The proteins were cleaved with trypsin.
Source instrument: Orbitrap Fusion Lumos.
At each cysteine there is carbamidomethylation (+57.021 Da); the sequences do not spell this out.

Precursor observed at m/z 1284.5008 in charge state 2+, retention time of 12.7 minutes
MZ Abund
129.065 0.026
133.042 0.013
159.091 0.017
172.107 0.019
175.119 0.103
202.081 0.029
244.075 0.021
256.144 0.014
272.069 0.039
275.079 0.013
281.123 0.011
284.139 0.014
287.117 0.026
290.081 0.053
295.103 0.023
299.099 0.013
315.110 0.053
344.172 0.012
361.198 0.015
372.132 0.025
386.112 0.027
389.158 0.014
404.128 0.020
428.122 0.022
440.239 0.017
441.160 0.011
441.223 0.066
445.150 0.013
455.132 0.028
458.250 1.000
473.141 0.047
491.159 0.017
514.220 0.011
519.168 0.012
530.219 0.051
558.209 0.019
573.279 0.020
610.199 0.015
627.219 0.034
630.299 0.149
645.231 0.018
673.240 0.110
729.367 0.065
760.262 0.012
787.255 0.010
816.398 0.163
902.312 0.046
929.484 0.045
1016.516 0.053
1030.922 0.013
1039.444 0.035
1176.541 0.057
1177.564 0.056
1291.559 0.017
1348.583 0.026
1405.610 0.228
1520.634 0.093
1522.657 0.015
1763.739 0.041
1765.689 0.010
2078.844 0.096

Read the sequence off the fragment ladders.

Taking the precursor at m/z 1284.5008 with its charge of 2+, we get a neutral mass of 2566.987 Da.

y-ion series, C-terminus onward, starting at 19.018 (water plus a proton):
y1 175.119: +156.101 = R
y2 361.198: +186.079 = W
y3 458.250: +97.052 = P
y4 573.279: +115.029 = D
y5 630.299: +57.020 = G
y6 729.367: +99.068 = V
y7 816.398: +87.031 = S
y8 929.484: +113.086 = L/I
y9 1016.516: +87.032 = S
y10 1176.541: +160.025 = C(+57.02)
y11 1291.559: +115.018 = D
y12 1348.583: +57.024 = G
y13 1405.610: +57.027 = G
y14 1520.634: +115.024 = D
y16 1763.739: +243.105 = tentatively D + K, or D + Q, or E + N, or G + W, order unknown
Gap from the last y ion to MH+: 804.26 = unidentified residues

In the b series, reading runs from the N-terminus and begins at a proton (1.007):
b2 290.081: +289.074 = tentatively C(+57.02) + E, order unknown
b3 404.128: +114.047 = N
b4 491.159: +87.031 = S
b6 645.231: +154.072 = tentatively G + P, order unknown

Joining the ladders at b 645.231 and y 1763.739: 160.03 = C(+57.02)

Putting the steps together: [289.074]NS[154.072]C[243.105]DGGDCSLSVGDPWR. This is not a full sequence. L is written for L/I.

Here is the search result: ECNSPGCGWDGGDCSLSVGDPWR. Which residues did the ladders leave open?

The gap of 289.074 is EC[Carbamidomethyl], calculated 289.073.
The gap of 154.072 is PG, calculated 154.074.
The gap of 243.105 is GW, calculated 243.101.
Whole peptide: calculated 2566.990 Da, measured 2566.987.

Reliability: 0.99
Matched peaks:
458.250: y3+
1405.610: y13+
816.398: y7+
630.299: y5+
673.240: int PGCGWD
175.119: y1+
1520.634: y14+
441.223: y3-NH3+
729.367: y6+
1176.541: y10+
290.081: b2+
315.110: int PGC
1016.516: y9+
473.141: b4-H2O+
929.484: y8+
1763.739: y16+
272.069: b2-H2O+
627.219: b6-H2O+
202.081: int NS
386.112: b3-H2O+
1348.583: y12+
372.132: int PGCG
404.128: b3+
573.279: y4+
558.209: int PGCGW
645.231: b6+
440.239: y3-H2O+
1291.559: y11+
159.091: immonium W
491.159: b4+
361.198: y2+
284.139: int PW
256.144: int PW-CO
133.042: immonium C(cam)
275.079: int CN
1030.922: y19-NH3++
344.172: y2-NH3+
519.168: int CGWD
787.255: b7-H2O+